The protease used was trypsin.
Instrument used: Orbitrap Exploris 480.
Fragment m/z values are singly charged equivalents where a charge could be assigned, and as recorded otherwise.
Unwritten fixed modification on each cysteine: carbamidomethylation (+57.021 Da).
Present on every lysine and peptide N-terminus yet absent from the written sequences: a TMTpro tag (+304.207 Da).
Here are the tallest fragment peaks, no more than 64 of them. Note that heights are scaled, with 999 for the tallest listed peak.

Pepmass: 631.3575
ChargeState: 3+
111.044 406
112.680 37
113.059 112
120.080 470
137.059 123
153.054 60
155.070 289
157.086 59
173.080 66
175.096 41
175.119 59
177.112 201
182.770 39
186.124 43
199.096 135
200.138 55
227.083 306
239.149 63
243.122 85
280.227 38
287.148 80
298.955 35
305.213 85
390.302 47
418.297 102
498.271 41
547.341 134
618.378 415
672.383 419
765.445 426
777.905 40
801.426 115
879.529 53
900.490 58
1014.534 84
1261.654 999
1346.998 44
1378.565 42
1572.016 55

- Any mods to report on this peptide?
  No modification to report.

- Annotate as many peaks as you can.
  y1 +R at 175.119 | y5 at 672.383 | y6 +E at 801.426 | y7 +V at 900.490 | y8 +N at 1014.534 | b1 +I at 418.297 | b2 +E at 547.341 | b3 +A at 618.378 | b4 +F at 765.445 | a1 at 390.302 | int PLTW at 498.271 | imm. F at 120.080 | whole tag at 305.213

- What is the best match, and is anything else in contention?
  IEAFLNVEPLTWR
Match confidence: 0.99

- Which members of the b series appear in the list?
  b1, b2, b3 and b4.

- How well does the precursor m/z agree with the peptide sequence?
  Theoretical m/z = 631.3582, thus error = -1.1 ppm.